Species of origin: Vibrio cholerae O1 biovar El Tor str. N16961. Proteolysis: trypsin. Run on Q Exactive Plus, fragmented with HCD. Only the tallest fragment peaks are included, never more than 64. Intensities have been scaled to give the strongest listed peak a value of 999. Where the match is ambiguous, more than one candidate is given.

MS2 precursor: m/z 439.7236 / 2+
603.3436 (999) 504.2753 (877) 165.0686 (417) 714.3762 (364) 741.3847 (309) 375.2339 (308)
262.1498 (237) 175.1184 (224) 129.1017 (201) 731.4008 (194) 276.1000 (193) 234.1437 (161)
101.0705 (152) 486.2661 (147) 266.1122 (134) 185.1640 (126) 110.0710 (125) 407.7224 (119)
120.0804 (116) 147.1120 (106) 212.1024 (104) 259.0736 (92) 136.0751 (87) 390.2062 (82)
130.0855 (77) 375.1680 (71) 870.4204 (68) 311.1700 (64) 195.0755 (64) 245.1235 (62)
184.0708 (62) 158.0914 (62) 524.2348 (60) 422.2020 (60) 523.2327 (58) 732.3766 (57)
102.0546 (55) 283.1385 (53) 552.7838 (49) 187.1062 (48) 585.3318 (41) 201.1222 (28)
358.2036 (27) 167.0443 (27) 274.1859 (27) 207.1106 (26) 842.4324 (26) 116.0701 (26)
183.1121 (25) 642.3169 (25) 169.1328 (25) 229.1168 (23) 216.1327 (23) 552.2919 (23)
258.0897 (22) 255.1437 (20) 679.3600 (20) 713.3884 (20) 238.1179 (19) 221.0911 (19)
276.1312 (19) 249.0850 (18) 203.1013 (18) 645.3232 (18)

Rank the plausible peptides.
M[+15.9949]QVELSR
Conf.: high
Competing matches: none in contention

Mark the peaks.
101.0705: imm(Q)
102.0546: imm(E)
158.0914: y1-NH3+
175.1184: y1+
183.1121: int(LS-H2O)
201.1222: int(LS)
212.1024: b2-CH4SO+
229.1168: int(VE)
245.1235: y2-NH3+
258.0897: b2-H2O+
259.0736: b2-NH3+
262.1498: y2+
276.1000: b2+
311.1700: b3-CH4SO+
358.2036: y3-NH3+
375.1680: b3+
375.2339: y3+
407.7224: parent-CH4SO++
486.2661: y4-H2O+
504.2753: y4+
585.3318: y5-H2O+
603.3436: y5+
713.3884: y6-H2O+
714.3762: y6-NH3+
731.4008: y6+